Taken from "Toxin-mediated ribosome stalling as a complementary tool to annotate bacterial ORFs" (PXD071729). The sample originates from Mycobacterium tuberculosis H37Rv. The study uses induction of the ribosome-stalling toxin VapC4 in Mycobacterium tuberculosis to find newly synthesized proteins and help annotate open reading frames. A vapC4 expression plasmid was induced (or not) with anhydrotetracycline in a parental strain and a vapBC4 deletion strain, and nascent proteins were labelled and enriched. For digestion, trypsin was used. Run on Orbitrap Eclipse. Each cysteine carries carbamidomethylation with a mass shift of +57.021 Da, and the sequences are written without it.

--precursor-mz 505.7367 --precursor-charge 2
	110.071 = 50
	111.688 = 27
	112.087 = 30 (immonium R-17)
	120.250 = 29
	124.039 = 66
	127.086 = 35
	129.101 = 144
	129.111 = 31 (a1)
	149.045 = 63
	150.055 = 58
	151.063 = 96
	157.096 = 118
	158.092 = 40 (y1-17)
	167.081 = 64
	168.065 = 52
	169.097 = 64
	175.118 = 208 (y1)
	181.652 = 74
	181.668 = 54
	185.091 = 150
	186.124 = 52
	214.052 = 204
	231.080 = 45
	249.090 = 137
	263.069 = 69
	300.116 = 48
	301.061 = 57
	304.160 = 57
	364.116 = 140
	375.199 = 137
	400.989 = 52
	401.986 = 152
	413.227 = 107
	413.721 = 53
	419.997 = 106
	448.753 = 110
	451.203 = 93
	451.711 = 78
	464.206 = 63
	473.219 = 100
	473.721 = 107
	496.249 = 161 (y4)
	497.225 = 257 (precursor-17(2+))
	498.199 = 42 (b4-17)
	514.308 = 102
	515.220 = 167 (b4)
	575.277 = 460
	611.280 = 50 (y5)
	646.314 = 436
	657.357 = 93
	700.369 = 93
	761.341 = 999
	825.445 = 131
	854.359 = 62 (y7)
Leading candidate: RQDDFSSR
Probability: 98%
Chemical formula: C40H63N15O16; Calculated mass: 1009.4577 Da; Mass error: +1.1 ppm; Share of listed intensity explained: 16%; Backbone bonds with an ion: 4 of 7; Source protein: Phosphatidylglycerol--prolipoprotein diacylglyceryl transferase (lgt, P9WK93); Protein positions: 449-456; Stretches of unproven order: Q2-D3, F5-S7
Probably mixed in: TM[Oxidation]DAAEAER, charge 2, m/z 505.22; its peaks: b2 249.090, y2 304.160, b3 364.116, y3 375.199, y5 575.277, y6 646.314, y7 761.341